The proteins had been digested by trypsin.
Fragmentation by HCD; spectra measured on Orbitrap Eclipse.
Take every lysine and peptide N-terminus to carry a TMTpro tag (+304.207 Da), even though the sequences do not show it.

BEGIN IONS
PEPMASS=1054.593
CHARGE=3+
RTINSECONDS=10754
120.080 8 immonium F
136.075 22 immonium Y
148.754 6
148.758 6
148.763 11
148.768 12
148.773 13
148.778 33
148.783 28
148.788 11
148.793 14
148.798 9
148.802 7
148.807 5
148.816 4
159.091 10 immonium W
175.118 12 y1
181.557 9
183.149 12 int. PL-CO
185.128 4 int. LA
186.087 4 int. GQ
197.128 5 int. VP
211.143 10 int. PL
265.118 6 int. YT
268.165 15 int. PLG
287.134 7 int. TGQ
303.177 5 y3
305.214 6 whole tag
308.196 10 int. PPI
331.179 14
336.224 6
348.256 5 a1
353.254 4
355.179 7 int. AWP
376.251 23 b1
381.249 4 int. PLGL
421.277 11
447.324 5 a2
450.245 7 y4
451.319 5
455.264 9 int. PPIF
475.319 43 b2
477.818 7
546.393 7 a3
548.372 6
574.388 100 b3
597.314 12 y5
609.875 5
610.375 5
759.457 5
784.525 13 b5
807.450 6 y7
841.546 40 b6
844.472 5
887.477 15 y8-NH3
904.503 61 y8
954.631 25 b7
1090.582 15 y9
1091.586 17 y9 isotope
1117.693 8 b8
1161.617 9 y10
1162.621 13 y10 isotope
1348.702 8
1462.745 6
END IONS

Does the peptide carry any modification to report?
The answer is no.

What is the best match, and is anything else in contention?
1. AVVPLGLYTGQLALNWAWPPIFFGAR (confident, 99%)

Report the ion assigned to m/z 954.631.
m/z 954.631 represents b7, namely the first 7 residues (AVVPLGL), charge 1+.

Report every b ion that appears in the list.
b1, b2, b3, b5, b6, b7 and b8.

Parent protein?
Translocator protein (TSPO, P30536), residues 78 to 103.